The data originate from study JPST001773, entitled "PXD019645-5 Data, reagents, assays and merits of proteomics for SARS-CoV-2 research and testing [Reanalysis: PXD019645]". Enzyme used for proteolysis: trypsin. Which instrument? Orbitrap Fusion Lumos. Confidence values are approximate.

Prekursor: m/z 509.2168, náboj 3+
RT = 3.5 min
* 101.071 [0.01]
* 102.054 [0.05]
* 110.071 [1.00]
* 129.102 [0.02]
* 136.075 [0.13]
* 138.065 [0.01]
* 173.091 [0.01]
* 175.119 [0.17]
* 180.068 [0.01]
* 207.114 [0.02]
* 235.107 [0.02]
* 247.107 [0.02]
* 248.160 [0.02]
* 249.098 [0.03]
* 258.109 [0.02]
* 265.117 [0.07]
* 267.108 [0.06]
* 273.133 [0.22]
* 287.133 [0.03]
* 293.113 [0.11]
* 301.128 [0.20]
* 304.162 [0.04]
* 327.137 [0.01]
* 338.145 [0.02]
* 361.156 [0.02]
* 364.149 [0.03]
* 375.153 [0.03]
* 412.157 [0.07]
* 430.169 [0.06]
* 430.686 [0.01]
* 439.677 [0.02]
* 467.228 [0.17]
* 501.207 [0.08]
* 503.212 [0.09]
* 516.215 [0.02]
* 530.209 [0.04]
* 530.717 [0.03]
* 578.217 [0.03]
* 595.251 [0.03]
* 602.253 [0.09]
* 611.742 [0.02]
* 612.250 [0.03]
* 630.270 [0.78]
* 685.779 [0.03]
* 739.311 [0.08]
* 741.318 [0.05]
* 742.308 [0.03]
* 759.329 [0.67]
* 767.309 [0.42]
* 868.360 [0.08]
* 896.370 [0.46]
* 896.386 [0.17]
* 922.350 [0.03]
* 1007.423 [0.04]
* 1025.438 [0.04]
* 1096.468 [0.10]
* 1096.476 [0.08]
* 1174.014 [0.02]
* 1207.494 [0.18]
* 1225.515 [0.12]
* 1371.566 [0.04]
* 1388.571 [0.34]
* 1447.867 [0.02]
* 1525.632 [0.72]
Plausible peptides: {"HYEAEHEYYER": "high"}
Theoretical neutral mass: 1524.6270 Da
Matched intensity: 75%
Neutral mass: 1524.629 Da
Residues whose order the peaks leave open: E7-Y8
Interpreted peaks:
110.071 immonium H
1525.632 p
759.329 y5
767.309 b6
1388.571 y10
273.133 a2
301.128 b2
1207.494 y9-H2O
896.386 y6
175.119 y1
467.228 y3
136.075 immonium Y
1225.515 y9
293.113 int YE
1096.468 y8
503.212 p-H2O^3+
739.311 a6
501.207 b4
265.117 int YE-CO
412.157 b3-H2O
430.169 b3
267.108 int EH
741.318 y5-H2O
102.054 immonium E
304.162 y2
1007.423 y7-H2O
530.209 b8^2+
1025.438 y7
287.133 y2-NH3
249.098 int EH-H2O
375.153 b6-H2O^2+
364.149 int YEA
685.779 y10-H2O^2+
742.308 y5-NH3
611.742 b9^2+
338.145 int AEH
439.677 b7-H2O^2+